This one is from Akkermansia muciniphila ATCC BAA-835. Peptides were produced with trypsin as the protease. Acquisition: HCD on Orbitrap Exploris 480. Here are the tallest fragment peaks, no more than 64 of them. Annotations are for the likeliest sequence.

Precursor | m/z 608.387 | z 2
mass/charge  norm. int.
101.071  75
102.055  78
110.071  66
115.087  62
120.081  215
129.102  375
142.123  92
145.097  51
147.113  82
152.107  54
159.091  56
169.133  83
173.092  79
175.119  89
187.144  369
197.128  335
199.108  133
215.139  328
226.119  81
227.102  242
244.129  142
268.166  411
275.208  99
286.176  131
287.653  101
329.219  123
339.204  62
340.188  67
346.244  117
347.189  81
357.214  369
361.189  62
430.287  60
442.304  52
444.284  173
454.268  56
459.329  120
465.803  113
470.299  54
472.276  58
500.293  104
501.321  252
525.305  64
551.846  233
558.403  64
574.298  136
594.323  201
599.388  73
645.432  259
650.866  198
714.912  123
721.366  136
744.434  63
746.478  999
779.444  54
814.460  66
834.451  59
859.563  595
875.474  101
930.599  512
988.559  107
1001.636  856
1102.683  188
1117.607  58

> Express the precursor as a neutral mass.
Taking the proton mass 1.00728 off the m/z and then multiplying by 2 gives 1214.759 Da.

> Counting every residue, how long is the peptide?
It has 12 residues.

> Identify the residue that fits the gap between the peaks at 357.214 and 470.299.
A residue mass of 113.084, that of leucine or isoleucine (L/I), matches the observed gap of 113.085.

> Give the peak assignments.
y7 (746.48); y10 (1001.64); y8 (859.56); y9 (930.60); b3-H2O (268.17); y1-H2O (129.10); a2 (187.14); b4 (357.21); b2-H2O (197.13); b2 (215.14); y6 (645.43); y10++ (501.32); y11++ (551.85); y11 (1102.68); internal TAA (244.13); b3 (286.18); y3-NH3 (329.22); y4 (459.33); y3 (346.24); y9++ (465.80); y2 (275.21); y1 (147.11); internal TAA-H2O (226.12); internal TA (173.09); precursor-H2O++ (599.39); y5 (558.40); b4-H2O (339.20); y8++ (430.29); b5 (470.30); y4-NH3 (442.30); internal TA-CO (145.10)

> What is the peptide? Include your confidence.
LTAAITSVLAKK [high]

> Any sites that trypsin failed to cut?
Count: 1. Location: after K11.

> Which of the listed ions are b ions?
b2, b3, b4 and b5.